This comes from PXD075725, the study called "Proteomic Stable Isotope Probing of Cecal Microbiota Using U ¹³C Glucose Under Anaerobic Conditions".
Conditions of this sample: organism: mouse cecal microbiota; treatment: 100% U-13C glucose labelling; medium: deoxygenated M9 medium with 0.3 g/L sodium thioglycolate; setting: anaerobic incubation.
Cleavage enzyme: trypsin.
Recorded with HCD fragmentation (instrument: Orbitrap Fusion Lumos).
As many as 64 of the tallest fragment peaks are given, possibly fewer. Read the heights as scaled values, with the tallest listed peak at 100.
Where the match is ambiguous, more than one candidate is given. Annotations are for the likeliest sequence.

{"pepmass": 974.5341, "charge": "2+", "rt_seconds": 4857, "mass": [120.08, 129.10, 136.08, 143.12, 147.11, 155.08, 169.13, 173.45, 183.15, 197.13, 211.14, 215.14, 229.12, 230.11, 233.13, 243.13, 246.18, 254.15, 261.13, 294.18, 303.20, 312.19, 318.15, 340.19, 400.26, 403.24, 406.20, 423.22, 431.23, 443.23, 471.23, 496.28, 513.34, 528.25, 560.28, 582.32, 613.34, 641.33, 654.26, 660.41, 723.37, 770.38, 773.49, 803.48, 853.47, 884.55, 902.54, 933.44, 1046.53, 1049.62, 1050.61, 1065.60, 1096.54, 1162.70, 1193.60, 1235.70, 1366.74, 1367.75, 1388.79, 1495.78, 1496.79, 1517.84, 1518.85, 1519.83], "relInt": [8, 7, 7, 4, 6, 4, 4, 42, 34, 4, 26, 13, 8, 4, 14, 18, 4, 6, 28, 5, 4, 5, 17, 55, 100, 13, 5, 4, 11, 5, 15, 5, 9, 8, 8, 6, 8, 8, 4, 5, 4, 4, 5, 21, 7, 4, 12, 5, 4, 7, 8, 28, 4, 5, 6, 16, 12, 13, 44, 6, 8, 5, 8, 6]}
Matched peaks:
y7: 803.48
y8 +V: 902.54
y9 +F: 1049.62
y10 +L: 1162.70
y12 +PE: 1388.79
y13 +E: 1517.84
b2 +M[+15.9949]L: 261.13
b3 +G: 318.15
b4 +I: 431.23
b5 +E: 560.28
b9: 1046.53
b2-CH4SO: 197.13
b3-CH4SO: 254.15
b5-CH4SO: 496.28
a2: 233.13
a4: 403.24
int. IEP: 340.19
Imm-F: 120.08
y13 M+1: 1518.85
Likeliest peptide: M[+15.9949]LGIEPELFVPLFAISR
How sure: 99%
Other possibilities: none found
Modifications: oxidation on M1; Calculated monoisotopic mass: 1947.0540 Da; Mass error: -0.2 ppm; Cleavages seen: 8 of 16; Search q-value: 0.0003; Observed mass: 1947.054 Da; Residues the ladder does not order: M1-L2, P6-E7, P11-R17